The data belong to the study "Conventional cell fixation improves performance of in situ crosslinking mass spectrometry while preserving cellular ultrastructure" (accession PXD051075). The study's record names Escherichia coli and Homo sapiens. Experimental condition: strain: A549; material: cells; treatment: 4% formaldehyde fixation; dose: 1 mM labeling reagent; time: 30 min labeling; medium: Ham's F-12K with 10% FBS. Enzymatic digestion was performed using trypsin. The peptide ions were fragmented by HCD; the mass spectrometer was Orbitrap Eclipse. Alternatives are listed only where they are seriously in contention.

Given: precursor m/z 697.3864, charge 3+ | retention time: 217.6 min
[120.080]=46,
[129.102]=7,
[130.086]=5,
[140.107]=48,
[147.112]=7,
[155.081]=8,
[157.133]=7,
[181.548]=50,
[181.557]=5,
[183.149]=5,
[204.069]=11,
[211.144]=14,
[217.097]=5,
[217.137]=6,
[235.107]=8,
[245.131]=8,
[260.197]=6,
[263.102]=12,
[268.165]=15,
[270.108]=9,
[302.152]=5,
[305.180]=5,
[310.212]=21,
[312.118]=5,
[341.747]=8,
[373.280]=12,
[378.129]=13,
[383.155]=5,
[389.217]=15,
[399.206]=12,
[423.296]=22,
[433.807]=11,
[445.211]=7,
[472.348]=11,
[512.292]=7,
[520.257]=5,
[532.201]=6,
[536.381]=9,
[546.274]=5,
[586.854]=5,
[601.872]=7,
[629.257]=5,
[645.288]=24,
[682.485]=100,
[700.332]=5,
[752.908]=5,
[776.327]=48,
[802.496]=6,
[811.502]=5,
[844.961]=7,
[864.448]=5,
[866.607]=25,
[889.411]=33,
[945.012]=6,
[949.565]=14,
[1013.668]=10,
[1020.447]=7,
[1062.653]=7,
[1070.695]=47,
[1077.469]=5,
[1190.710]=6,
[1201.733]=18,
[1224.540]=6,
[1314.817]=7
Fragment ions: 147.112 is y(1)+; 260.197 is y(2)+; 373.280 is y(3)+; 472.348 is y(4)+; 682.485 is y(6)+; 341.747 is y(6)++; 866.607 is y(7)+; 433.807 is y(7)++; 1013.668 is y(8)+; 1070.695 is y(9)+; 1201.733 is y(10)+; 1314.817 is y(11)+; 263.102 is b(2)+; 378.129 is b(3)+; 532.201 is b(5)+; 645.288 is b(6)+; 776.327 is b(7)+; 889.411 is b(8)+; 1020.447 is b(9)+; 1077.469 is b(10)+; 1224.540 is b(11)+; 129.102 is y(1)-H2O+; 130.086 is y(1)-NH3+; 235.107 is a(2)+; 155.081 is PG internal; 183.149 is PL-CO internal; 211.144 is PL internal; 217.137 is LM-CO internal; 245.131 is LM internal; 268.165 is PGL internal; 270.108 is DPG internal; 302.152 is GLM internal; 310.212 is PLV internal; 389.217 is GFK(prop) internal; 399.206 is PGLM internal; 423.296 is PLVL internal; 512.292 is PGLML internal; 520.257 is MGFK(prop) internal; 536.381 is PLVLL internal; 120.080 is imm F
Top hit: FDDPGLMLMGFK(prop)PLVLLK
Probability correct: 0.90
Runners-up: none found
Mods: propionylation on K12; Formula: C100H160N20O24S2; Calculated mass: 2089.1356 Da; Precursor mass error: +0.9 ppm; Cleavages seen: 14 of 17; Organism: Homo sapiens; Neutral mass: 2089.137 Da; Order taken from the database: F1-D2, P4-G5, P13-L14